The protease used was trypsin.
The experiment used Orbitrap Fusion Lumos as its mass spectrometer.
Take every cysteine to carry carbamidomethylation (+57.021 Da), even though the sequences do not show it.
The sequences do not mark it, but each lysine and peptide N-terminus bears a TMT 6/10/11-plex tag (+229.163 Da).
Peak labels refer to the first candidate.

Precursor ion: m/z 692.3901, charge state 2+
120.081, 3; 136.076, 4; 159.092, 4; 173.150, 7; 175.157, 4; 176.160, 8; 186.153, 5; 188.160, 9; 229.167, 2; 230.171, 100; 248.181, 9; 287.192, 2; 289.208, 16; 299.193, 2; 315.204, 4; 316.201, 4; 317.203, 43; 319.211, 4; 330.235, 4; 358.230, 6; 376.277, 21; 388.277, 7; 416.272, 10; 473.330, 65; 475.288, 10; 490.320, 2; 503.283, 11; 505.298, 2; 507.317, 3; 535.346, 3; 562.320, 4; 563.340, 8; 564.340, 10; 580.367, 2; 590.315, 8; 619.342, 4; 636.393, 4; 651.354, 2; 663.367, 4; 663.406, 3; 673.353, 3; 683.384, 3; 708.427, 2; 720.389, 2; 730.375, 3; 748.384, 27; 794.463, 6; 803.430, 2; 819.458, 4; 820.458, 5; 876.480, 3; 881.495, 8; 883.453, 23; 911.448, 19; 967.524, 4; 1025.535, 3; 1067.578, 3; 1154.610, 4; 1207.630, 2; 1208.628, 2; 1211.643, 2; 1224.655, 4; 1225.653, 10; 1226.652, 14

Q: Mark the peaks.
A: y1 +K at 376.277 | y2 +P at 473.330 | y3 +Y at 636.393 | y5 +TG at 794.463 | y6 +S at 881.495 | y7 +W at 1067.578 | b1 +S at 317.203 | b2 +W at 503.283 | b3 +S at 590.315 | b5 +TG at 748.384 | b6 +Y at 911.448 | b4-H2O at 673.353 | b5-H2O at 730.375 | a1 at 289.208 | a2 at 475.288 | a3 at 562.320 | a5 at 720.389 | a6 at 883.453 | prec-H2O 2+ at 683.384 | Y immonium at 136.076 | W immonium at 159.092 | tag ion at 230.171

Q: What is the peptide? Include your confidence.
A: SWSTGYPK [99%]

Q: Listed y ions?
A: y1, y2, y3, y5, y6 and y7.

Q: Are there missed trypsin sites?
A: There are none.

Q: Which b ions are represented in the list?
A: b1, b2, b3, b5 and b6.

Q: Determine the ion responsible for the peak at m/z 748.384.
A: What appears at m/z 748.384 is b5, namely the first 5 residues (SWSTG), charge 1+.